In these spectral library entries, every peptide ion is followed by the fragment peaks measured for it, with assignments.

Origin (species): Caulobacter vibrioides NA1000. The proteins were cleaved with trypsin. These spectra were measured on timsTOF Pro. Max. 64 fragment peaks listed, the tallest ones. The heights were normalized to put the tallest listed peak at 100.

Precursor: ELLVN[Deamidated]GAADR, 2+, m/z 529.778
215.138 8 a2
226.127 1
227.173 1 internal LL
243.132 11 b2
282.182 1
302.636 1 y6(2+)
310.203 2
338.207 4 b3-18
351.188 1
352.177 2 y7(2+)
356.213 8 b3
358.225 2
361.189 2 y3
373.209 1
387.205 1
396.215 1
409.218 1
416.964 1
432.218 1 y4
435.272 1
439.238 2
470.249 2
489.238 22 y5
490.227 3
497.231 1
511.777 2
521.264 1 precursor-17(2+)
523.297 2
527.282 1
570.233 1
586.247 12 y6-18
588.236 2
604.268 100 y6
604.469 1
606.471 1
616.286 3
636.347 2
636.385 2
658.376 1
682.312 3
685.324 4 y7-18
690.391 1
692.337 3
703.336 50 y7
703.375 2
703.412 1
708.347 2
713.388 2
721.893 1
722.404 1
729.378 2
798.415 2 y8-18
812.544 1
816.418 34 y8
816.688 1
834.423 1
842.456 2
846.379 2
874.473 2
929.503 1 y9
Conf.: 99%

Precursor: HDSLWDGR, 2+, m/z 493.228
232.138 23 y2
253.096 4 b2
279.671 11
285.083 7
289.132 6
292.096 5
339.165 7
340.123 11 b3
401.147 10
407.202 5
408.190 6
408.232 6
419.662 6
428.260 4
431.724 9
435.192 7 b4-18
439.813 13
453.206 8 b4
467.246 10
471.122 5
478.239 8
484.221 11 precursor-18(2+)
484.723 16
495.185 7
496.172 7
496.963 3
498.213 6
498.273 5
499.196 4
501.211 8
516.226 17 y4-17
530.276 6
531.246 6
533.243 13 y4
533.273 4
580.358 4
581.263 6
584.225 5
589.285 4
595.184 9
595.304 4
602.322 5
633.291 4
640.299 3
646.328 9 y5
655.377 4
656.318 5
663.322 6
717.373 6
733.364 50 y6
735.381 13
737.308 5
741.272 6
754.319 37 b6
787.237 4
788.286 6
793.327 3 b7-18
799.252 7
830.378 13 y7-18
830.444 5
832.371 8
848.388 67 y7
849.415 9
985.453 100
Conf.: 98%

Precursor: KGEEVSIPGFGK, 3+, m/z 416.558
204.131 3 y2
231.102 3
259.089 5
297.155 3 b3-18
298.137 5 b3-17
298.210 3
302.147 8 internal PGF
315.166 8 b3
316.111 4 internal GEE
316.152 2 internal EVS
320.132 4
347.202 4
351.200 16 y3
359.170 3 internal PGFG
373.188 7
374.169 2
377.178 5
384.184 5
387.197 3
396.194 5
398.202 3
408.197 2
408.223 30 y4
409.170 5
426.192 4 b4-18
436.220 2
444.213 13 b4
445.207 7
454.194 5
455.177 4
466.246 3
485.237 4
486.215 3
487.259 8
488.272 5
496.205 4
498.266 4
505.277 100 y5
507.272 3
512.270 3
513.221 4
513.235 9
515.238 3
515.279 20 a5
516.309 3
525.268 4 b5-18
526.249 3 b5-17
526.262 4
531.233 7
543.278 8 b5
559.241 2
566.345 3
567.283 5
584.305 3
593.341 9
595.253 3
602.308 9
602.321 6
612.293 28 b6-18
630.313 32 b6
631.305 3
638.383 3
725.402 2
744.396 3
Conf.: 99%

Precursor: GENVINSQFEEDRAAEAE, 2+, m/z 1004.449
300.923 2
301.112 3 b3
301.431 1
330.128 2 y3-18
338.148 1
348.144 1 y3
348.168 2
400.178 7 b4
420.101 1
485.276 3
486.270 2
491.222 3
497.250 2
513.270 2 b5
560.279 2
592.270 2
609.261 2
627.309 2 b6
628.285 2
628.311 3 y6-18
628.714 2
655.800 2
656.335 2
670.659 2
683.229 2
714.335 3 b7
736.743 2
758.857 2
761.339 5 y7
763.120 2
783.821 1
825.369 2 b8-17
825.401 1
830.873 2 b15(2+)
831.686 3
842.406 1 b8
858.884 2
890.376 10 y8
896.909 4
909.894 3
911.921 2
912.959 1
920.722 2
930.926 2 b17(2+)
989.450 2 b9
990.484 5
995.441 3 precursor-18(2+)
995.939 13 precursor-17(2+)
995.976 2
1008.898 2
1015.411 3
1020.422 3
1024.511 2
1031.401 2
1118.493 2 b10
1166.497 3 y10
1222.412 2
1431.660 2
1496.596 3
1591.684 2 y14-17
1789.781 10 b16
1789.822 5
1991.862 9
2007.887 100 precursor
Conf.: 99%